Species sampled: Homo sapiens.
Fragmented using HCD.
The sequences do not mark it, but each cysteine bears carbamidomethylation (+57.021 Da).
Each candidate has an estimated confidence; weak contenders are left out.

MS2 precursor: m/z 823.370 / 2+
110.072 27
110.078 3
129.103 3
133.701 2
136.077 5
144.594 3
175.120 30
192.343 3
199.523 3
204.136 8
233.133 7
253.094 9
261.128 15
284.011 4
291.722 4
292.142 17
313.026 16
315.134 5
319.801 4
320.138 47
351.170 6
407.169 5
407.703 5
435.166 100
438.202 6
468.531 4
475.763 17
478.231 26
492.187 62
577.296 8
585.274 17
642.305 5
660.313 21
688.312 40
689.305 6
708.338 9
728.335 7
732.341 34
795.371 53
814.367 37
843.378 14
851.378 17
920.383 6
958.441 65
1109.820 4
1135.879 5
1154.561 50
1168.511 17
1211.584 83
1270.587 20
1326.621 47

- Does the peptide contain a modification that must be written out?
  Yes, namely cyclisation to pyroglutamate on the N-terminus.

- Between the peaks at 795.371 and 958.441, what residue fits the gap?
  Delta = 163.070; match: tyrosine (Y) (residue mass 163.063).

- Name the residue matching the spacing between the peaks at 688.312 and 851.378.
  That is a gap of 163.066, so it matches tyrosine (Y) (residue mass 163.063).

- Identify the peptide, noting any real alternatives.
  1) [Gln->pyro-Glu]-QAHDGPVYSMVSTDR, very likely

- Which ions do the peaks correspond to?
  435.166 (b4) | 1211.584 (y11) | 958.441 (y8) | 492.187 (b5) | 795.371 (y7) | 1154.561 (y10) | 1326.621 (y12) | 320.138 (b3) | 688.312 (b7) | 814.367 (precursor-H2O++) | 732.341 (y13++) | 175.120 (y1) | 110.072 (imm. H) | 478.231 (y4) | 660.313 (a7) | 292.142 (a3) | 1168.511 (b11) | 851.378 (b8) | 253.094 (internal HD) | 708.338 (y6) | 577.296 (y5) | 407.169 (a4) | 136.077 (imm. Y)